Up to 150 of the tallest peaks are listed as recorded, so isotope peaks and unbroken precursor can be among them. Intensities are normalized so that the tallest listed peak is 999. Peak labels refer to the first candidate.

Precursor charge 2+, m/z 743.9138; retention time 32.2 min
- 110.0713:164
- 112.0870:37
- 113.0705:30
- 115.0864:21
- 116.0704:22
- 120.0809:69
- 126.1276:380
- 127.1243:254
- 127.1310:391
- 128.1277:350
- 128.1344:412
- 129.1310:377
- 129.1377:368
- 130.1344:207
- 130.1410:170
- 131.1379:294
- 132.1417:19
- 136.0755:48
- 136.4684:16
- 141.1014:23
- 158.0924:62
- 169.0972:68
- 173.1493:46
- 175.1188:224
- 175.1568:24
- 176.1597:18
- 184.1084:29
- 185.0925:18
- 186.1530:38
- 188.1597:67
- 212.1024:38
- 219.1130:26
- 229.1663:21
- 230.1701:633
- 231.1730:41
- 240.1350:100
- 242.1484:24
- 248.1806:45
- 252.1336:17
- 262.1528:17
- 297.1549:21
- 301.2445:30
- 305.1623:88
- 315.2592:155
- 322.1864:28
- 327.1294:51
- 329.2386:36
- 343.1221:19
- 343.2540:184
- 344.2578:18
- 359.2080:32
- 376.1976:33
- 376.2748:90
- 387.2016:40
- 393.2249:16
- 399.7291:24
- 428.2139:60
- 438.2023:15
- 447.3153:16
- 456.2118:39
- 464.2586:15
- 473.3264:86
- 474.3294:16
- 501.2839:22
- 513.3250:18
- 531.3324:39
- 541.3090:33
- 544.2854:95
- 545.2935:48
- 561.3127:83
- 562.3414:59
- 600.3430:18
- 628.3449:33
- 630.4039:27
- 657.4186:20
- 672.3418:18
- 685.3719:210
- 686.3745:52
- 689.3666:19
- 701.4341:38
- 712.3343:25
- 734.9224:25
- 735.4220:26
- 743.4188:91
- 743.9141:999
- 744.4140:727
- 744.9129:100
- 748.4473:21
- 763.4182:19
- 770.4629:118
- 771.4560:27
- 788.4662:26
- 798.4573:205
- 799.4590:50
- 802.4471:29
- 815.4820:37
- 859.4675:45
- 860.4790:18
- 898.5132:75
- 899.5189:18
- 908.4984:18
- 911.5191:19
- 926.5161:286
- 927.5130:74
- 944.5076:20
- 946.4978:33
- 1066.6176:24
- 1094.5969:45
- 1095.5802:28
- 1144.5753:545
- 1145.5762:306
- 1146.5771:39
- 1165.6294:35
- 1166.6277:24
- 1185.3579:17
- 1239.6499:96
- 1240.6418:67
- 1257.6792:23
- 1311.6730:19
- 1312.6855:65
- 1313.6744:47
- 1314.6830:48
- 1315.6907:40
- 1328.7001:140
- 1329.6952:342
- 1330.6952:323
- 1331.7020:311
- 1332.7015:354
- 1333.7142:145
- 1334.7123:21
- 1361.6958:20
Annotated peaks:
y1 +R 175.1188
y2 +F 322.1864
y3 +A 393.2249
y4 +A 464.2586
y5 +P 561.3127
y6 +Q 689.3666
y7 +I 802.4471
y8 +G 859.4675
y9 +S 946.4978
y11 +Q(-17.03)S 1144.5753
b1 +(+229.16)-L 343.2540
b3 +Q(-17.03)S 541.3090
b4 +S 628.3449
b5 +G 685.3719
b6 +I 798.4573
b7 +Q 926.5161
b9 +PA 1094.5969
b10 +A 1165.6294
b11 +F 1312.6855
y1-17 158.0924
y2-17 305.1623
y3-17 376.1976
y5-17 544.2854
y6-17 672.3418
b7-18 908.4984
a1 315.2592
a3 513.3250
a7 898.5132
parent-18^2+ 734.9224
parent^2+ 743.9141
int(PA-28) 141.1014
int(PA) 169.0972
int(AF) 219.1130
int(PAA) 240.1350
int(IQ) 242.1484
int(QPA) 297.1549
int(Q(-17.03)SSG) 343.1221
int(PAAF) 387.2016
imm R-17 112.0870
imm F 120.0809
intact tag 230.1701
reporter ion 126.1276
reporter ion 127.1243
reporter ion 127.1310
reporter ion 128.1277
reporter ion 128.1344
reporter ion 129.1310
reporter ion 129.1377
reporter ion 130.1344
reporter ion 130.1410
reporter ion 131.1379
reporter ion 13C 132.1417
intact tag 13C 231.1730
b1 13C 344.2578
y5-17 13C 545.2935
b5 13C 686.3745
parent-18^2+ 13C 735.4220
parent^2+ 13C 744.4140
parent^2+ 13C2 744.9129
b6 13C 799.4590
a7 13C 899.5189
b7 13C 927.5130
y11 13C 1145.5762
y11 13C2 1146.5771
b10 13C 1166.6277
Candidates, best first:
* (+229.16)-LQ(-17.03)SSGIQPAAFR, probability 75%
* another sequence or form, probability 25%

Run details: The sample comes from Homo sapiens. Recorded for this sample: material: vitreous humor. The protease here was trypsin. The peptide ions were fragmented by HCD; the mass spectrometer was Orbitrap Exploris 480.